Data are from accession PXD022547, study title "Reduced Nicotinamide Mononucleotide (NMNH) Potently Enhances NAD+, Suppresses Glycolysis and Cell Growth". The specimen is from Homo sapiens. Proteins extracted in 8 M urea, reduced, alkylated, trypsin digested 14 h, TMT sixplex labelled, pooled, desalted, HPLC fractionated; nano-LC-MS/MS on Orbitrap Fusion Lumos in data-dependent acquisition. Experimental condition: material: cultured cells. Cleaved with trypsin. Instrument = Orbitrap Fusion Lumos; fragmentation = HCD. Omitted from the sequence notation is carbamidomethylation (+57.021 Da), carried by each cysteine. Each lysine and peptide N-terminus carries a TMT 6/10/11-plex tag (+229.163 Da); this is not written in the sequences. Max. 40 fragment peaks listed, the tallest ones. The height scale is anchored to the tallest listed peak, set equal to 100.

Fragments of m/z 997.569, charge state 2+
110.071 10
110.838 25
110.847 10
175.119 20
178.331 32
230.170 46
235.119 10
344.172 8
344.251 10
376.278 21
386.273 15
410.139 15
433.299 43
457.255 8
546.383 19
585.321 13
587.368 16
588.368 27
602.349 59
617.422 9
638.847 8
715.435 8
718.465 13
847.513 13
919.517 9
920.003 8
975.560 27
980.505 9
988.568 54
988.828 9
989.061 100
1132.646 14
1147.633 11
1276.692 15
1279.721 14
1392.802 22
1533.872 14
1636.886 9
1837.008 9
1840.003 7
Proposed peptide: RTDIFGVEETAIGK [0.99]
Elemental formula: C83[13C]8H150N20[15N]2O27 | Bonds covered: 11 of 13 | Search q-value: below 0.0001 | From protein: Splicing factor 3A subunit 1 (SF3A1, Q15459) | Observed mass: 1993.123 Da
Assigned peaks:
230.170  cleaved tag
376.278  y1
386.273  b1
433.299  y2
546.383  y3
585.321  b3-NH3
602.349  b3
617.422  y4
638.847  b9 2+
715.435  b4
718.465  y5
847.513  y6
919.517  b6
988.568  precursor-H2O 2+
989.061  precursor-NH3 2+
1132.646  y9
1147.633  b8
1279.721  y10
1392.802  y11